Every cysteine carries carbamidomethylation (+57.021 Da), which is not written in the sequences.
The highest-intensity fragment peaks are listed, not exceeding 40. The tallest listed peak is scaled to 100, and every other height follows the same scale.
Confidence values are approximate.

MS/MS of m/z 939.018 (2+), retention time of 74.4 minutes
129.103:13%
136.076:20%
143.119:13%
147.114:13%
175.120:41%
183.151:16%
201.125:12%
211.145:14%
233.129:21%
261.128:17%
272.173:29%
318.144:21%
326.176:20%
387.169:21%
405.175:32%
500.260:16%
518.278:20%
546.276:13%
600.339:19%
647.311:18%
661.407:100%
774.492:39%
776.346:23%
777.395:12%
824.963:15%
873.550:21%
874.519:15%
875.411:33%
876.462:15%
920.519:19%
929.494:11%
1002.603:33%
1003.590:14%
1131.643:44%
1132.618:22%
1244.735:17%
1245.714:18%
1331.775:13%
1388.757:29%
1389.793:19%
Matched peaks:
175.12 y1 +R
661.41 y5
774.49 y6 +I
873.55 y7 +V
1002.60 y8 +E
1131.64 y9 +E
1244.74 y10 +L
1331.78 y11 +S
1388.76 y12 +G
824.96 y14++ +PY
326.18 b3 +[Formyl]-SIP
875.41 b8
201.13 a2
183.15 internal-IP-CO
211.15 internal-IP
318.14 internal-PYG
647.31 internal-PYGSLE
136.08 Imm-Y
Possible identities:
#1 [Formyl]-SIPYGSLEEVIPYLIR (80%)
Measured neutral mass: 1876.021 Da

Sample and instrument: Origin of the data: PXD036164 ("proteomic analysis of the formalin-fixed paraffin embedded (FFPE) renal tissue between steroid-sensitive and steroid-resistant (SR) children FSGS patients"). Organism of origin: Homo sapiens. Sample details: material: kidney biopsy, formalin-fixed paraffin-embedded; clinical group: focal segmental glomerulosclerosis (children). Proteins were proteolysed with trypsin. Which instrument and fragmentation? Q Exactive HF and HCD.